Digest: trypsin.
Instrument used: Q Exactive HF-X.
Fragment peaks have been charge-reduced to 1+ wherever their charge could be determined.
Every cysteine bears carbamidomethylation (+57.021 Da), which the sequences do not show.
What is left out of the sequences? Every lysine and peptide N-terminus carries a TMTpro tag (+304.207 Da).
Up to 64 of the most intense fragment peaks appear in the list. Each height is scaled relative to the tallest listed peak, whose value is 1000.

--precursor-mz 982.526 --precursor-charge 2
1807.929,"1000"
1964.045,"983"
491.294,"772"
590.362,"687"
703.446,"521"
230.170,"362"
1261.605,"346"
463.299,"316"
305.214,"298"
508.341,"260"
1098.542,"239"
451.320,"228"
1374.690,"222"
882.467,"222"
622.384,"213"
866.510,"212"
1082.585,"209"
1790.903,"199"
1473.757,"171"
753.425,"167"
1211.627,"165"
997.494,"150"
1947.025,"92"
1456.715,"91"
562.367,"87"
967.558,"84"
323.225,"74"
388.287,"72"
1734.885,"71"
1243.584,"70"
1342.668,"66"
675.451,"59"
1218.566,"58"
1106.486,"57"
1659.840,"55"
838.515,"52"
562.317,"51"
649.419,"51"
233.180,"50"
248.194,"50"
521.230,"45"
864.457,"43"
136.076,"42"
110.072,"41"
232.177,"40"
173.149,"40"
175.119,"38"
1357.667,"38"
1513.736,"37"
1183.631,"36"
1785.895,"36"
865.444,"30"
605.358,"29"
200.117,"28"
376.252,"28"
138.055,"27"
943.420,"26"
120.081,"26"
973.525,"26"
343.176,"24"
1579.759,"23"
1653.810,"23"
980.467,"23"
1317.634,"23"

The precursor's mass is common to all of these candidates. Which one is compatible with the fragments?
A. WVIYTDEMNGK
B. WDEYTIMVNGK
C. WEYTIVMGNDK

Answer: A

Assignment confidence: near certain, 99%
Fragment annotation:
mz,ion
451.320,y1 +K
508.341,y2 +G
622.384,y3 +N
753.425,y4 +M
882.467,y5 +E
997.494,y6 +D
1098.542,y7 +T
1261.605,y8 +Y
1374.690,y9 +I
1473.757,y10 +V
491.294,b1 +W
590.362,b2 +V
703.446,b3 +I
866.510,b4 +Y
967.558,b5 +T
1082.585,b6 +D
1211.627,b7 +E
1342.668,b8 +M
1456.715,b9 +N
1513.736,b10 +G
605.358,y3-17
864.457,y5-18
865.444,y5-17
980.467,y6-17
1243.584,y8-18
1357.667,y9-17
463.299,a1
562.367,a2
675.451,a3
838.515,a4
1183.631,a7
973.525,precursor-18^2+
1964.045,precursor
136.076,imm(Y)
305.214,tag ion